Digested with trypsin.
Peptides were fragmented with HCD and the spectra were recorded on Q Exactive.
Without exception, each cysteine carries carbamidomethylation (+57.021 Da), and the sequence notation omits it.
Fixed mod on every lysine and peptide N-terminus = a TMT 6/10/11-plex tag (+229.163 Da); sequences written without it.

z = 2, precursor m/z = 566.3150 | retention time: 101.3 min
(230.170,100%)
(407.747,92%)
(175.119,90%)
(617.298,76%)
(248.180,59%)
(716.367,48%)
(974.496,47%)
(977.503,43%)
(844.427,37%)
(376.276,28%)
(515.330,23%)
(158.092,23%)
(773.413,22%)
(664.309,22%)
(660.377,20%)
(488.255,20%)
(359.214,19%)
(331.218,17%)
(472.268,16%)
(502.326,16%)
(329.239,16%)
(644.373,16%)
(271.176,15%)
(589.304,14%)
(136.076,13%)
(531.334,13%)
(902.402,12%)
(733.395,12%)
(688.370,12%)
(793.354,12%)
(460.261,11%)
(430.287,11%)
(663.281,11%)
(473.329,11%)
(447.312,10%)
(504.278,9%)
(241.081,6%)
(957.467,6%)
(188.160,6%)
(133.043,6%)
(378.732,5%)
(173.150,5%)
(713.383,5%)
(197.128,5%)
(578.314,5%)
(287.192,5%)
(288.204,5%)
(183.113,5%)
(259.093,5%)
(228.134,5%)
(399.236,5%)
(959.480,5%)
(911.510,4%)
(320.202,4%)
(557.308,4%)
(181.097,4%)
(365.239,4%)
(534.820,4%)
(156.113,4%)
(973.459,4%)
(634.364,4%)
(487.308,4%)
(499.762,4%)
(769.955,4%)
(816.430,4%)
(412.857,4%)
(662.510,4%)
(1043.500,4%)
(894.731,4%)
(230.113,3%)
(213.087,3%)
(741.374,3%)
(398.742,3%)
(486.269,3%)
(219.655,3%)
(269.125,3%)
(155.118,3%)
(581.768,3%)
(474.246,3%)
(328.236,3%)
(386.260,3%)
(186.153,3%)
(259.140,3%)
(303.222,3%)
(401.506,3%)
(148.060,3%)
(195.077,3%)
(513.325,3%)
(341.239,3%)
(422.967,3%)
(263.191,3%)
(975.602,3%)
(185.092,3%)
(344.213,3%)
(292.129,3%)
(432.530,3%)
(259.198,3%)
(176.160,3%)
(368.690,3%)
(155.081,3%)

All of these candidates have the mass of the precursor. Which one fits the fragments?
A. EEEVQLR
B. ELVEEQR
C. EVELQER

EEEVQLR, labeled A. Matched b and y ions: 10 for A, 3 for B and 3 for C.

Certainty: confident, 98%
Peak annotations: y1-NH3 = 158.092, y1 = 175.119, whole tag = 230.170, y2-NH3 = 271.176, y2 = 288.204, a1 = 331.218, b1 = 359.214, y3-NH3 = 399.236, a2 = 460.261, b2 = 488.255, y4 = 515.330, precursor-H2O++ = 557.308, a3 = 589.304, b3 = 617.298, y5 = 644.373, a4 = 688.370, b4 = 716.367, y6 = 773.413, a5 = 816.430, b5 = 844.427